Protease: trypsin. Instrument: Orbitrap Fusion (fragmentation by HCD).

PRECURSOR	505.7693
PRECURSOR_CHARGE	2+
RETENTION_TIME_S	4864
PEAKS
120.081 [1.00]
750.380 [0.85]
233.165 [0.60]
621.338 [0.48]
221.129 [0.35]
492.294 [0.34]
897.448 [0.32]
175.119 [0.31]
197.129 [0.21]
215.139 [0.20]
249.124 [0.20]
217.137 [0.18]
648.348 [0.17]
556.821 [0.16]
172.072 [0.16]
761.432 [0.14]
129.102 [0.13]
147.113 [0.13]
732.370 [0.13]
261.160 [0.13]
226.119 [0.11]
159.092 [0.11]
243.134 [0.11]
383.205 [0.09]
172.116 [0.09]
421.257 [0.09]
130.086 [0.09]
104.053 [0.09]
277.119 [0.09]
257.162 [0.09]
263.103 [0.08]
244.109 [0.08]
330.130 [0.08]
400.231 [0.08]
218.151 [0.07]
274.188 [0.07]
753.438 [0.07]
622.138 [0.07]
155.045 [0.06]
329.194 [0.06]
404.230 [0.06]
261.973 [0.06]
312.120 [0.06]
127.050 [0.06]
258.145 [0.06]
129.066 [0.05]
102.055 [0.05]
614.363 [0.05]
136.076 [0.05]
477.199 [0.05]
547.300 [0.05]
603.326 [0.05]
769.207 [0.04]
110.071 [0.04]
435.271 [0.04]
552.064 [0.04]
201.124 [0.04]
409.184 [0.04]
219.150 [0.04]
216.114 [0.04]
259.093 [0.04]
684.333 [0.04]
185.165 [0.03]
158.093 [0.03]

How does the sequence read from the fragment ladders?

The 2+ precursor at m/z 505.7693 corresponds to a neutral mass of 1009.524 Da.

y ions read from the C-terminal end; the starting point is water plus a proton (19.018):
y1 175.119: +156.101 = R
y2 274.188: +99.069 = V
y3 421.257: +147.069 = F
y4 492.294: +71.037 = A
y5 621.338: +129.044 = E
y6 750.380: +129.042 = E
y7 897.448: +147.068 = F
Interval from the last y ion to the full peptide (MH+): 113.08 = L/I

For the matched peptide, LFEEAFVR, the calculated mass is 1009.523 Da. The mass differences alone cannot distinguish L from I.

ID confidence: 98%
Annotation: {"y1": 175.119, "y2": 274.188, "y3": 421.257, "y4": 492.294, "y5": 621.338, "y6": 750.380, "y7": 897.448, "b2": 261.160, "y1-NH3": 158.093, "y2-NH3": 257.162, "y3-NH3": 404.230, "y5-H2O": 603.326, "y6-H2O": 732.370, "a2": 233.165, "int. FE-CO": 249.124, "int. EE": 259.093, "int. FE": 277.119, "int. EEA-H2O": 312.120, "int. EEA": 330.130, "int. FEEA": 477.199, "immonium E": 102.055, "immonium F": 120.081}